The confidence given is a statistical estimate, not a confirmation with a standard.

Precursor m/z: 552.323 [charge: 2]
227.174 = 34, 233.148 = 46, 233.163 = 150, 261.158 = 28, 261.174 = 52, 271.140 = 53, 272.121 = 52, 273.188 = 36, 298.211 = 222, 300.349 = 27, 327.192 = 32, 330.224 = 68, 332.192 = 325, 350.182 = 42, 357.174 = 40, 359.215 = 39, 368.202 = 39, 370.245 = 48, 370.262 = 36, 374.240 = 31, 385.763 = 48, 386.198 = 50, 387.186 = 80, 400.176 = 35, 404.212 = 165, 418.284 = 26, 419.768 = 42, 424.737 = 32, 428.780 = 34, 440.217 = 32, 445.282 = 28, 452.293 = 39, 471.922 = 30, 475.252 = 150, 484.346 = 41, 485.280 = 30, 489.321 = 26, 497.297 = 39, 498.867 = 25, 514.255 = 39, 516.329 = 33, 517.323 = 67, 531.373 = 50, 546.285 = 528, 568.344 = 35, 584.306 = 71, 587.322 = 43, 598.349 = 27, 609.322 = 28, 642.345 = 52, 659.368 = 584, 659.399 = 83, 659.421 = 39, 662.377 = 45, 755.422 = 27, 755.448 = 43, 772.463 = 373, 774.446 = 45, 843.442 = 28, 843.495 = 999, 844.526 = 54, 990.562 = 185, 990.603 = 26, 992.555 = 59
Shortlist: {"IFALLAAQEK": "99%"}
Modifications: none
Elemental formula: C52H86N12O14
Monoisotopic mass: 1102.6386 Da
Backbone bonds with an ion: 7 of 9
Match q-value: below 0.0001
Protein match: UTP--glucose-1-phosphate uridylyltransferase (CCNA_03752, A0A0H3CCD6)
Residues: 222-231
Organism: Caulobacter vibrioides
Measured neutral mass: 1102.631 Da
Termini: one end was not made by the enzyme
Labelled peaks:
227.174,LL internal
233.163,a2
261.158,b2
271.140,AAQ internal
298.211,ALL internal
332.192,b3
386.198,y3-H2O
387.186,y3-NH3
404.212,y3
445.282,b4
475.252,y4
546.285,y5
642.345,y6-NH3
659.368,y6
755.422,y7-NH3
772.463,y7
843.495,y8
990.562,y9

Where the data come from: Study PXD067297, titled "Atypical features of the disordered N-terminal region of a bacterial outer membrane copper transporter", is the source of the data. Biological source: Caulobacter vibrioides NA1000. Conditions of this sample: strain: NA1000; medium: PYE. The protease used was trypsin. The peptides were measured on timsTOF Pro.